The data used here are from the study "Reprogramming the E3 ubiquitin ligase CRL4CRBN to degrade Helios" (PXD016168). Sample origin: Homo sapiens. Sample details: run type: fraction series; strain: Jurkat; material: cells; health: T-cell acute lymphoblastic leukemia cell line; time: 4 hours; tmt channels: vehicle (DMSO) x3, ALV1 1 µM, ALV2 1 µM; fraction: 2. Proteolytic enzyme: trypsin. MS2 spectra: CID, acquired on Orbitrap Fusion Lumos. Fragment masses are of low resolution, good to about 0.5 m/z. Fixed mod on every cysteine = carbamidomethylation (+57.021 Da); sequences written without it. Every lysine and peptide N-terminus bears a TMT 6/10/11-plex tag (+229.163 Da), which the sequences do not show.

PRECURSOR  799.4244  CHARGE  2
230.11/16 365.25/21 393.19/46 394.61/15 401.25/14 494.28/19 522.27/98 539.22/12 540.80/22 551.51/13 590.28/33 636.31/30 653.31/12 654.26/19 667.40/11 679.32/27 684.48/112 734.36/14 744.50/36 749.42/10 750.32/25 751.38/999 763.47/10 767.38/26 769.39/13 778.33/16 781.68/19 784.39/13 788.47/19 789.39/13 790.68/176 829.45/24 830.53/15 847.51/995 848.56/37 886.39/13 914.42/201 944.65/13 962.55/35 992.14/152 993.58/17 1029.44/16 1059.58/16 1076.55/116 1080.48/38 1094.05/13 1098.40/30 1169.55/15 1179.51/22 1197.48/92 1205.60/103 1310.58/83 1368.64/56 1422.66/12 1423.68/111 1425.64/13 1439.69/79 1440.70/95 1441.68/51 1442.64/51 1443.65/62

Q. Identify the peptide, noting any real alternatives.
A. YENDYPSVILR (99%)

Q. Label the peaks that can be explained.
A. 365.25 -> a1; 393.19 -> b1; 401.25 -> y3; 522.27 -> b2; 636.31 -> b3; 684.48 -> y6; 751.38 -> b4; 790.68 -> parent-H2O 2+; 829.45 -> y7-H2O; 847.51 -> y7; 848.56 -> y7 iso1; 914.42 -> b5; 962.55 -> y8; 1076.55 -> y9; 1080.48 -> b7-H2O; 1098.40 -> b7; 1179.51 -> b8-H2O; 1197.48 -> b8; 1205.60 -> y10; 1310.58 -> b9; 1423.68 -> b10